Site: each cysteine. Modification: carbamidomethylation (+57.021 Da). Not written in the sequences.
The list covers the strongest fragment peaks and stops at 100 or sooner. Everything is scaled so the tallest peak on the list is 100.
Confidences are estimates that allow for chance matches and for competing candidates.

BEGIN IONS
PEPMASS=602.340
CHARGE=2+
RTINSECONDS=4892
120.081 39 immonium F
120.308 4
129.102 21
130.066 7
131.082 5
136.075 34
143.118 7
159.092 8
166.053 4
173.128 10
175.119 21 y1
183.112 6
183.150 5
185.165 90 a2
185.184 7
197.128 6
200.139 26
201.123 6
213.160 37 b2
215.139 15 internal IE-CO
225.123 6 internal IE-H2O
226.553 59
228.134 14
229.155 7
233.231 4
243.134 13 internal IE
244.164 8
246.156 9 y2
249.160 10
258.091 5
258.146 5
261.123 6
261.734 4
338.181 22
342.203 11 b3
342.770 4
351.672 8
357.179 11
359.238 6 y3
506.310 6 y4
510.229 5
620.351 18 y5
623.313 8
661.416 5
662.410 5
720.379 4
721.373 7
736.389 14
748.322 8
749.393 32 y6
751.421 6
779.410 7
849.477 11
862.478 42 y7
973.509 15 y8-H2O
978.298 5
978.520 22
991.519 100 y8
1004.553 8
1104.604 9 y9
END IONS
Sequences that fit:
- VIELENFIAR 0.99
Share of listed intensity explained: 52%; Bond coverage: 9 of 9; From protein: Type II secretion system protein (CBS1_04275, A0ABX5QRE1); Residues: 49-58; Taxon: Fervidobacterium changbaicum; Observed mass: 1202.665 Da; Order not fixed by the main ion series: none
Likely co-fragmented peptide: NIELLLGDYR, charge 2, m/z 603.33; its peaks: b2 (228.134); y2 (338.181); b3 (357.179); y4 (510.229); y5 (623.313); y7 (849.477); y8 (978.520)

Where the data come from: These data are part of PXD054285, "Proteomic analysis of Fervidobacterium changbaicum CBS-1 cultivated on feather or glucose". Origin (species): Fervidobacterium changbaicum. Recorded for this sample: strain: CBS-1; genome: CP026721. The digestion used trypsin. Data acquired on Orbitrap Exploris 480.